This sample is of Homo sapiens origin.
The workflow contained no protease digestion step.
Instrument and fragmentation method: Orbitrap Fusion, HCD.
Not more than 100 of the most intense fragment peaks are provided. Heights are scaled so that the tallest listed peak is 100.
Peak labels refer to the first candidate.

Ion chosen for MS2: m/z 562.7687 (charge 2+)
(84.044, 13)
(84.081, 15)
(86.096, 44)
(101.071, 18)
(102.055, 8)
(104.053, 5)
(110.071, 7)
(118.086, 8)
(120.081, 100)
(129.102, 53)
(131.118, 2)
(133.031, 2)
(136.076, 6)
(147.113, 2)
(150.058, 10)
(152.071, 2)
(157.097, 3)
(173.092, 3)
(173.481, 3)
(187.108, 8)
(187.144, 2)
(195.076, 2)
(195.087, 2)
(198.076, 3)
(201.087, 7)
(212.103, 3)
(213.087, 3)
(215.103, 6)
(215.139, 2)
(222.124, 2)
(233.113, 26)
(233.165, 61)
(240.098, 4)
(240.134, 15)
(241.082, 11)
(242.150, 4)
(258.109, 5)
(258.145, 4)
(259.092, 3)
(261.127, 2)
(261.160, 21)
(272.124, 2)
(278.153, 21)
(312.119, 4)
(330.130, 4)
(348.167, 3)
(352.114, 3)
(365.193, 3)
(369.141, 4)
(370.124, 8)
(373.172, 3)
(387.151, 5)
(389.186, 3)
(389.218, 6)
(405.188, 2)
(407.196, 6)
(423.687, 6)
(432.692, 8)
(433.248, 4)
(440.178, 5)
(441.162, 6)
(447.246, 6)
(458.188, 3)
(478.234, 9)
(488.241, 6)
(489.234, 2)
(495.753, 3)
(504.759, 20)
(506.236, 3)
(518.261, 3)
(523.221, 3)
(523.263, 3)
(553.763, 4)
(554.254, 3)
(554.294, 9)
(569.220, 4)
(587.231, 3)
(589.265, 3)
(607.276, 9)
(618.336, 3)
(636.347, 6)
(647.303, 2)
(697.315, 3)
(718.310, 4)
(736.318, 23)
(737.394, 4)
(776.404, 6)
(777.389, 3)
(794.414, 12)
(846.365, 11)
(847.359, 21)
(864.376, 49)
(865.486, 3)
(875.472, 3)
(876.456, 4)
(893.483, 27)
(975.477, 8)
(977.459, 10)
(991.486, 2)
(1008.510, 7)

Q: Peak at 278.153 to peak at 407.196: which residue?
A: With a residue mass of 129.043, glutamate (E) matches the gap of 129.043.

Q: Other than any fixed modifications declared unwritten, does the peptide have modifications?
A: None to report.

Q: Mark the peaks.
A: 120.081 -> F immonium; 233.165 -> a2; 864.376 -> y7; 86.096 -> L/I immonium; 736.318 -> y6; 278.153 -> y2; 261.160 -> b2; 101.071 -> Q immonium; 84.081 -> K-NH3 immonium; 240.134 -> int EK-H2O; 84.044 -> E-H2O immonium; 846.365 -> y7-H2O; 241.082 -> int EE-H2O; 150.058 -> y1; 977.459 -> y8; 607.276 -> y5; 478.234 -> y4; 102.055 -> E immonium; 432.692 -> y7(2+); 975.477 -> b8; 201.087 -> int EA; 389.218 -> b3; 423.687 -> y7-H2O(2+); 488.241 -> b8(2+); 407.196 -> y3; 387.151 -> int QEE; 258.109 -> int QE; 104.053 -> M immonium; 242.150 -> int LQ; 240.098 -> int QE-H2O; 369.141 -> int QEE-H2O; 258.145 -> int EK; 312.119 -> int EEA-H2O; 553.763 -> prec-H2O(2+); 718.310 -> y6-H2O; 330.130 -> int EEA; 173.092 -> int EA-CO; 259.092 -> int EE; 554.254 -> prec-NH3(2+); 458.188 -> int QEEA; 589.265 -> y5-H2O; 389.186 -> y3-H2O; 518.261 -> b4; 261.127 -> y2-NH3; 489.234 -> y8(2+); 647.303 -> b5

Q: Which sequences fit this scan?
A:
#1 FLQEEAEKM: 99%

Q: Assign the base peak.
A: The signal at m/z 120.081 is annotated F immonium: the immonium ion of phenylalanine.

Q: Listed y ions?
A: y1, y2, y3, y4, y5, y6, y7 and y8.

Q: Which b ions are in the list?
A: b2, b3, b4, b5 and b8.